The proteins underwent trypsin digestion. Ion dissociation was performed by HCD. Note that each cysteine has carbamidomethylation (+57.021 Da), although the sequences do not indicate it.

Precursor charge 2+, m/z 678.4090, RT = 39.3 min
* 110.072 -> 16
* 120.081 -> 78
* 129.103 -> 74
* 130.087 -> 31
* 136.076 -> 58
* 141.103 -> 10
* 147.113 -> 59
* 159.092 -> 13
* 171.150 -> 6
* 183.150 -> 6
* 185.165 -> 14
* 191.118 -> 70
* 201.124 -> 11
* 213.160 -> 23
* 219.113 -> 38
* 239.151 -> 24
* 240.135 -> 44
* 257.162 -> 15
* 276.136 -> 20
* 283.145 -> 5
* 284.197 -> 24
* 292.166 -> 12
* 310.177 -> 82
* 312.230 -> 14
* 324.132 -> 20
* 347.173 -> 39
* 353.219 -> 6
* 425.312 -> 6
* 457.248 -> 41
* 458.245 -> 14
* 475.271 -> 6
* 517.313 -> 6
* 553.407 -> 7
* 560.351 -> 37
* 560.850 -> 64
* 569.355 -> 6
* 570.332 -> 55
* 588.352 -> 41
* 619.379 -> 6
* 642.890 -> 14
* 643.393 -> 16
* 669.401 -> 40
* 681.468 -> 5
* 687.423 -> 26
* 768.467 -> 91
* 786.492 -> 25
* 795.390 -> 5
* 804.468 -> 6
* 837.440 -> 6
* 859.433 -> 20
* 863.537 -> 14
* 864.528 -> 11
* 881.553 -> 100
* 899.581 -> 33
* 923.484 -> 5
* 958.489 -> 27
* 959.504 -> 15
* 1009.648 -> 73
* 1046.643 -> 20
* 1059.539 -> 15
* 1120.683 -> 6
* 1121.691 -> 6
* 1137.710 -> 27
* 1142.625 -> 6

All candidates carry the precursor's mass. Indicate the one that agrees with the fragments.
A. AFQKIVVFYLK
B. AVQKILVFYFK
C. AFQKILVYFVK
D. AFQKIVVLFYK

AFQKIVVLFYK, candidate D. For the b and y ions, the match counts are 15 for A, 4 for B, 11 for C and 19 for D.

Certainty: very high
What each peak is: 120.081 = F immonium, 129.103 = y1-H2O, 130.087 = y1-NH3, 136.076 = Y immonium, 147.113 = y1, 185.165 = int. IV-CO, 191.118 = a2, 213.160 = int. IV, 219.113 = b2, 257.162 = int. QK, 276.136 = int. FQ, 292.166 = y2-H2O, 310.177 = y2, 312.230 = int. IVV, 347.173 = b3, 425.312 = int. IVVL, 457.248 = y3, 458.245 = b4-NH3, 475.271 = b4, 517.313 = int. FQKI, 560.850 = y9-NH3++, 569.355 = y9++, 570.332 = y4, 588.352 = b5, 642.890 = y10++, 643.393 = y10++ 13C, 669.401 = y5, 687.423 = b6, 768.467 = y6, 786.492 = b7, 864.528 = y7-NH3, 881.553 = y7, 899.581 = b8, 1009.648 = y8, 1046.643 = b9, 1120.683 = y9-NH3, 1121.691 = y9-NH3 13C, 1137.710 = y9